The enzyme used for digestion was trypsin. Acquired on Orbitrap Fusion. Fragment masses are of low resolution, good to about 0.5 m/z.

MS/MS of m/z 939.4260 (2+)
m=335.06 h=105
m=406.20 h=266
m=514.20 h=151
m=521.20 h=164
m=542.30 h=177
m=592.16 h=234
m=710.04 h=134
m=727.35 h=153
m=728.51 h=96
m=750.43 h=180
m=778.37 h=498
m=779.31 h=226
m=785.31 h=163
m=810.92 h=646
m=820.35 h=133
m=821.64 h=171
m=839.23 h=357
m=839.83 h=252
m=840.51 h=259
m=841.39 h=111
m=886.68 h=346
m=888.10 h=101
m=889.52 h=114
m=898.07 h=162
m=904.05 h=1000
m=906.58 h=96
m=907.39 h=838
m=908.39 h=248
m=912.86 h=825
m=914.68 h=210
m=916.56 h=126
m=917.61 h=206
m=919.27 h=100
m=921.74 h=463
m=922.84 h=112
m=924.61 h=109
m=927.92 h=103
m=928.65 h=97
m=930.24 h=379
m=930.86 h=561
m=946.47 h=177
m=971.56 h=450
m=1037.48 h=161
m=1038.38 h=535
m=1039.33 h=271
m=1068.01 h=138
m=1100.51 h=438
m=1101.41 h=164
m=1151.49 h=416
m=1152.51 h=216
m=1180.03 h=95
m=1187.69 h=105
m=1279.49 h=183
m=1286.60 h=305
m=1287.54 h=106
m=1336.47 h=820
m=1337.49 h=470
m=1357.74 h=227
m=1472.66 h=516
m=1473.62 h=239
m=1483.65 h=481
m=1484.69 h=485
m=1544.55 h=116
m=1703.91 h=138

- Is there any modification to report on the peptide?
  Yes, record carbamidomethylation on C15.

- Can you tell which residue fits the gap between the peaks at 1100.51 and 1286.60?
  Peak-to-peak difference 186.09; matches tryptophan (W), residue mass 186.08.

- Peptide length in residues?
  16 residues long.

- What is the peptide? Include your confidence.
  LSGHFGQLMEWADAC(+57.02)R
Assignment confidence: secure

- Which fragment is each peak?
  335.06 (y2) | 406.20 (y3) | 514.20 (a5) | 521.20 (y4) | 542.30 (b5) | 592.16 (y5) | 727.35 (b7) | 778.37 (y6) | 779.31 (y6 iso1) | 810.92 (y13²⁺) | 839.23 (y14²⁺) | 840.51 (b8) | 841.39 (b8 iso1) | 907.39 (y7) | 908.39 (y7 iso1) | 930.86 (p-H2O²⁺) | 971.56 (b9) | 1038.38 (y8) | 1039.33 (y8 iso1) | 1100.51 (b10) | 1101.41 (b10 iso1) | 1151.49 (y9) | 1152.51 (y9 iso1) | 1279.49 (y10) | 1286.60 (b11) | 1287.54 (b11 iso1) | 1336.47 (y11) | 1337.49 (y11 iso1) | 1357.74 (b12) | 1472.66 (b13) | 1473.62 (b13 iso1) | 1483.65 (y12) | 1484.69 (y12 iso1)

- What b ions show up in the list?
  b5, b7, b8, b9, b10, b11, b12 and b13.

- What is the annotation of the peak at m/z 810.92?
  What appears at m/z 810.92 is y13²⁺, namely the last 13 residues (HFGQLMEWADACR), charge 2+.